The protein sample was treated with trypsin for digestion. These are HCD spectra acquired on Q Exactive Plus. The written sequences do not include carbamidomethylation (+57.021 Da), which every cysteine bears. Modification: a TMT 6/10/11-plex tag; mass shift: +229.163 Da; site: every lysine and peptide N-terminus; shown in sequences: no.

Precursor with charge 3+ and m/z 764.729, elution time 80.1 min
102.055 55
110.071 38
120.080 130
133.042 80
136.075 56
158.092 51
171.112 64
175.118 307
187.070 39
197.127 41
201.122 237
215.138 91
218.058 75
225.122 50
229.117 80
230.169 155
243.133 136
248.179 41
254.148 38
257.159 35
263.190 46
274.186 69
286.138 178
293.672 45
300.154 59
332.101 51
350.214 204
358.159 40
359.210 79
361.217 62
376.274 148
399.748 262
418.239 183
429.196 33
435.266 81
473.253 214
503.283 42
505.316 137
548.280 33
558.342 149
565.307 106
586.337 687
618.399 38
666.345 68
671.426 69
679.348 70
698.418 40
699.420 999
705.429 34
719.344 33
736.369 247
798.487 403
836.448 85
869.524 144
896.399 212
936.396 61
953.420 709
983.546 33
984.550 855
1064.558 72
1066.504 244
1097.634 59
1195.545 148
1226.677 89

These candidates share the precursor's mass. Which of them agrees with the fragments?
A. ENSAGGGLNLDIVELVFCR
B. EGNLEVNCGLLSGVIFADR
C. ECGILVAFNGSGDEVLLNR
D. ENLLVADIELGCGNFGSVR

Candidate D: ENLLVADIELGCGNFGSVR.

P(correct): 0.99
Interpreted peaks:
- 102.055: imm(E)
- 120.080: imm(F)
- 133.042: imm(C(cam))
- 158.092: y1-NH3
- 171.112: int(VA)
- 175.118: y1
- 187.070: int(AD)
- 201.122: int(DI-CO)
- 215.138: int(IE-CO)
- 218.058: int(GC)
- 225.122: int(IE-H2O)
- 229.117: int(DI)
- 230.169: intact tag
- 243.133: int(IE)
- 257.159: y2-NH3
- 274.186: y2
- 286.138: int(VAD)
- 300.154: int(ADI)
- 332.101: int(CGN)
- 358.159: int(DIE)
- 359.210: b1
- 361.217: y3
- 418.239: y4
- 429.196: int(ADIE)
- 473.253: b2
- 548.280: y5-NH3
- 558.342: a3
- 565.307: y5
- 586.337: b3
- 671.426: a4
- 679.348: y6
- 699.420: b4
- 719.344: y7-NH3
- 736.369: y7
- 798.487: b5
- 869.524: b6
- 896.399: y8
- 936.396: y9-NH3
- 953.420: y9
- 984.550: b7
- 1066.504: y10
- 1097.634: b8
- 1195.545: y11
- 1226.677: b9